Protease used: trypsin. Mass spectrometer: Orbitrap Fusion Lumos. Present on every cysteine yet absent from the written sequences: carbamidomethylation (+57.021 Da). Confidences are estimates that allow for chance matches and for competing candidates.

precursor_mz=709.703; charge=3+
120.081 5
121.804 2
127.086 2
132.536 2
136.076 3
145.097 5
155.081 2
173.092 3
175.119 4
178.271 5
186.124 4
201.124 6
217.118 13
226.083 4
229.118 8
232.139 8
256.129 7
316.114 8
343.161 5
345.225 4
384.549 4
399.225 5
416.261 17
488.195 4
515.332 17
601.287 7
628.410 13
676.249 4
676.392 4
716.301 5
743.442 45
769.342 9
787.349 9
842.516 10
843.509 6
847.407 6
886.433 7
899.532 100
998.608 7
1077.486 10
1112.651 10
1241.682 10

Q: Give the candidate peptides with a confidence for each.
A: TADEALDAVENVGVDLVAIGR
Assignment confidence: very strong, 99%

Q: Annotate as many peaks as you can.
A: 145.097 a2 | 155.081 b2-H2O | 173.092 b2 | 175.119 y1 | 201.124 internal LD-CO | 229.118 internal LD | 232.139 y2 | 316.114 internal ADE | 343.161 internal VEN | 345.225 y3 | 399.225 internal LDAV | 416.261 y4 | 488.195 b5 | 515.332 y5 | 601.287 b6 | 628.410 y6 | 716.301 b7 | 743.442 y7 | 769.342 b8-H2O | 787.349 b8 | 842.516 y8 | 899.532 y9 | 998.608 y10 | 1112.651 y11 | 1241.682 y12

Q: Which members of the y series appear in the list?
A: y1, y2, y3, y4, y5, y6, y7, y8, y9, y10, y11 and y12.

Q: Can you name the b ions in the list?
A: b2, b5, b6, b7 and b8.

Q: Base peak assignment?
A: The peak at m/z 899.532 is the ion y9, which here means the last 9 residues (GVDLVAIGR), charge 1+.

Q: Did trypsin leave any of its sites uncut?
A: No, none.